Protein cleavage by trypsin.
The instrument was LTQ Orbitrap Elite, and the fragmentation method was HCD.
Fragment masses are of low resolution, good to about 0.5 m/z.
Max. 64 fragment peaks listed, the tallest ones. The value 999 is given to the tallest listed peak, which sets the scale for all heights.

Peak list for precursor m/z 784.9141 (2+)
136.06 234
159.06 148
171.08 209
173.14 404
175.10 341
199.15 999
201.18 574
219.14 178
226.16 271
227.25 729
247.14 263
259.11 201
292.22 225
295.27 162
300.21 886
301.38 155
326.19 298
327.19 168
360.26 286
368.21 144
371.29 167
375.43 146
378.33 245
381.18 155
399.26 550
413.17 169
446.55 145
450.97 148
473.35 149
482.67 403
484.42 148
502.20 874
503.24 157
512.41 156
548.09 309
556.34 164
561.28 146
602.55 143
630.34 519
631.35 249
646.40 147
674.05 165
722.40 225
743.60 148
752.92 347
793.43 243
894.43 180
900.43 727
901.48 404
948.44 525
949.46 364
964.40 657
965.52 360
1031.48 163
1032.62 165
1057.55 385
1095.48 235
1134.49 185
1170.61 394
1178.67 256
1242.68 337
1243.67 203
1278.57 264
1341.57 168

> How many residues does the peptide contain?
The peptide is 13 residues long.

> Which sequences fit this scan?
SIVVLYTYKPQEE [99%]

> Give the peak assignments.
Y immonium 136.06; a2 173.14; b2 201.18; y2-H2O 259.11; b3 300.21; a4 371.29; b4-H2O 381.18; b4 399.26; a5 484.42; y4 502.20; y4 iso1 503.24; b5 512.41; y5 630.34; y5 iso1 631.35; y6 793.43; y7 894.43; y8 1057.55; y9 1170.61

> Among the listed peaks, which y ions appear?
y4, y5, y6, y7, y8 and y9.

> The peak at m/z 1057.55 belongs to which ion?
Peak m/z 1057.55 -> y8: the last 8 residues (YTYKPQEE), charge 1+.

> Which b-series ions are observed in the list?
b2, b3, b4 and b5.

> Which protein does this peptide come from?
Penicillin-binding protein transpeptidase (Ccel_0478, B8I6G8, Ruminiclostridium cellulolyticum), residues 660 to 672.